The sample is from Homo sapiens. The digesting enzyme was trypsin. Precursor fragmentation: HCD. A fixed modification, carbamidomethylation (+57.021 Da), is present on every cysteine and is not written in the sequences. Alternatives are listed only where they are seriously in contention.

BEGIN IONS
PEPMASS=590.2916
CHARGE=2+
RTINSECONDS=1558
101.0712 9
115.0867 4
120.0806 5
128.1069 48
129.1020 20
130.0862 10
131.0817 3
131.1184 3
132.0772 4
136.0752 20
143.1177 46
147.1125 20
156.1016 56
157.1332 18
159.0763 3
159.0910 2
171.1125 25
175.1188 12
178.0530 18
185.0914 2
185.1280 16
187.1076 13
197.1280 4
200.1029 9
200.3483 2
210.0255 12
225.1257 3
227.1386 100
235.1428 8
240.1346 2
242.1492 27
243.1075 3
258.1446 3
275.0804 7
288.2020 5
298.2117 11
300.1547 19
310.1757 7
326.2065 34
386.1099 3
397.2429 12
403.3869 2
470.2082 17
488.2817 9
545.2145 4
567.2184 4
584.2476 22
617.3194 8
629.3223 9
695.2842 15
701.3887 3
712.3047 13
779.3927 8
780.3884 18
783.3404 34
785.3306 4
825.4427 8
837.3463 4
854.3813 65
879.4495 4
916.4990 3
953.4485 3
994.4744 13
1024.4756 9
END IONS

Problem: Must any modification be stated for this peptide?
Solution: Yes, it is modified: acetylation on the N-terminus.

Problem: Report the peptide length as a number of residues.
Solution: Peptide length = 10 residues.

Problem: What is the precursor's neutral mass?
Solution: (m/z − 1.00728) × 2 = 1178.569 Da.

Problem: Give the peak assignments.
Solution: 147.11 y1, 310.18 y2, 470.21 y3, 584.25 y4, 712.30 y5, 783.34 y6, 854.38 y7, 953.45 y8, 156.10 b1, 227.14 b2, 326.21 b3, 397.24 b4, 129.10 y1-H2O, 130.09 y1-NH3, 567.22 y4-NH3, 695.28 y5-NH3, 837.35 y7-NH3, 128.11 a1, 298.21 a3, 143.12 int. AV-CO, 171.11 int. AV, 200.10 int. AQ, 242.15 int. AVA, 243.11 int. QN, 275.08 int. NC, 101.07 Q immonium, 136.08 Y immonium

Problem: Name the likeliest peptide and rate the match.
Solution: [Acetyl]-IAVAAQNCYK - high

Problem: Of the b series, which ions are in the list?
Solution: b1, b2, b3 and b4.

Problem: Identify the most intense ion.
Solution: Peak m/z 227.1386 -> b2: the first 2 residues (IA), charge 1+.

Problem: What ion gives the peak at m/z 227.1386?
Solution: Peak m/z 227.1386 -> b2: the first 2 residues (IA), charge 1+.

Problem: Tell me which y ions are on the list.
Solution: y1, y2, y3, y4, y5, y6, y7 and y8.